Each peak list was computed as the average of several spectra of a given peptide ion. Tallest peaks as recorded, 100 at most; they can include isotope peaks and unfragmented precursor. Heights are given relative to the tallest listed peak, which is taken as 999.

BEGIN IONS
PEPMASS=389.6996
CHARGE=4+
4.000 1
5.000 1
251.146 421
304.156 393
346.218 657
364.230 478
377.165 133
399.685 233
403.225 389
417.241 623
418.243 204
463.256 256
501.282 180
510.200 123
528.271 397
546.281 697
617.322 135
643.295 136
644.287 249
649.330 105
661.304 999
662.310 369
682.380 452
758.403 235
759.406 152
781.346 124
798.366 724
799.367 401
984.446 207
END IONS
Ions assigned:
304.156: y2 +ER
417.241: y3 +L
546.281: y4 +E
661.304: y5 +D
798.366: y6 +H
399.685: y6^2
984.446: y7 +W
251.146: b2 +HL
364.230: b3 +L
501.282: b4 +H
758.403: b6 +AW
528.271: y4-H2O
643.295: y5-H2O
644.287: y5-NH3
781.346: y6-NH3
346.218: b3-H2O
510.200: AWHD internal
418.243: y3 isotope
662.310: y5 isotope
759.406: b6 isotope
799.367: y6 isotope
Plausible peptides: {"HLLHAWHDELER": "99%"}
Modifications: none
Calculated monoisotopic mass: 1554.7692 Da
Intensity explained: 84%

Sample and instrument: The sample analysed here came from Zea mays. Acquired with CID fragmentation.